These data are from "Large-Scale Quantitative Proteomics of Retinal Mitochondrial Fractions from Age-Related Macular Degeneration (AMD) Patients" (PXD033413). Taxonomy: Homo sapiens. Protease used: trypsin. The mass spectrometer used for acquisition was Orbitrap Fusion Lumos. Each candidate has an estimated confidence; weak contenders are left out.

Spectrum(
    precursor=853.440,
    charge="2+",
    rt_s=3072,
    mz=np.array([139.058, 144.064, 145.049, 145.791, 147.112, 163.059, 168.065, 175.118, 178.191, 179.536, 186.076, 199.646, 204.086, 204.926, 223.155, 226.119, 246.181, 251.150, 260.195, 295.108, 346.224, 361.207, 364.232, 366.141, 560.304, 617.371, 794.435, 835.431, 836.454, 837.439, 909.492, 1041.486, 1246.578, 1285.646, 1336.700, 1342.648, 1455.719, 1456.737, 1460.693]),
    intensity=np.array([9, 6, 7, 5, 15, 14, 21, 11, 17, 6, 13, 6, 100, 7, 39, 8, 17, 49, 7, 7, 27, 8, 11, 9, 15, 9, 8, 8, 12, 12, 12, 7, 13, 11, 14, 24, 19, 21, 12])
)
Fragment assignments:
| m/z | ion |
|---|---|
| 147.112 | y1 |
| 246.181 | y2 |
| 361.207 | y3 |
| 1342.648 | y13 |
| 1455.719 | y14 |
| 251.150 | b2 |
| 364.232 | b3 |
| 1460.693 | b14 |
| 346.224 | b3-H2O |
| 223.155 | a2 |
Proposed sequence: HLLGPQEEGEGVVDVK (confidence 90%)
Modifications: none | Formula: C74H120N20O26 | Theoretical neutral mass: 1704.8683 Da | Backbone bonds with an ion: 5 of 15 | Source protein: Peroxisomal membrane protein PEX14 (PEX14, O75381) | Organism: Homo sapiens | Observed mass: 1704.865 Da | Termini: one end was not made by the enzyme